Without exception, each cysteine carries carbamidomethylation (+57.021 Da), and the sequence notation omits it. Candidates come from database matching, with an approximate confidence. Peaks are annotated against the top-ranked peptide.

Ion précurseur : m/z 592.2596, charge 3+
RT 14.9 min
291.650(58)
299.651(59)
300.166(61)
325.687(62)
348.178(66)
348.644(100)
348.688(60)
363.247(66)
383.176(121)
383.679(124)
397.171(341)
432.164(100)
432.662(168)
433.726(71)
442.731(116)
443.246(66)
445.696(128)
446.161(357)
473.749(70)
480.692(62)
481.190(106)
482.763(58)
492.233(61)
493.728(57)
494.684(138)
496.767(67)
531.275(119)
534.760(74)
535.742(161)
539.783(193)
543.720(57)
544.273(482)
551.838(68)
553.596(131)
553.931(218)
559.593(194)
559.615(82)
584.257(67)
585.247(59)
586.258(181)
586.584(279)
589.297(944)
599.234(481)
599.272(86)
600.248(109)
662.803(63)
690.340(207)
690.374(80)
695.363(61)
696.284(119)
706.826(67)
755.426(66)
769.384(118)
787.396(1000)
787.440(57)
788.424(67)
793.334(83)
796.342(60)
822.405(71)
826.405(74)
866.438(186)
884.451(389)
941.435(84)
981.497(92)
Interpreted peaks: 492.233 y4 | 589.297 y5 +P | 690.340 y6 +T | 787.396 y7 +P | 884.451 y8 +P | 442.731 y8^2 | 981.497 y9 +P | 539.783 y10^2 +P | 446.161 b7^2 | 494.684 b8^2 +P | 769.384 y7-H2O | 866.438 y8-H2O | 433.726 y8-H2O^2 | 531.275 y10-NH3^2 | 662.803 y12-H2O^2 | 599.234 b5-H3PO4 | 696.284 b6-H3PO4 | 348.644 b6-H3PO4^2 | 793.334 b7-H3PO4 | 397.171 b7-H3PO4^2 | 445.696 b8-H3PO4^2 | 559.593 p-H3PO4^3 | 586.258 p-H2O^3 | 586.584 p-NH3^3
Leading candidate: KHS[Phospho]PS[Phospho]PPPPTPTESR
ID confidence: 99%
Mods: phosphorylation on S3 and phosphorylation on S5 | Precursor error: +4.6 ppm | Matched intensity: 62% | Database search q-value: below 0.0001 | Protein: SWI/SNF complex subunit SMARCC1 (SMARCC1, Q92922) | Protein positions: 326-340 | Measured neutral mass: 1773.757 Da | Order not shown by the fragments: K1-S5, T12-R15

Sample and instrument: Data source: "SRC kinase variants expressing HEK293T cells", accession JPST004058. Sample species: Homo sapiens. Conditions of this sample: strain: HEK293T; material: cell lysate; extract: TiO2 phosphopeptide enrichment. Cleaved with trypsin.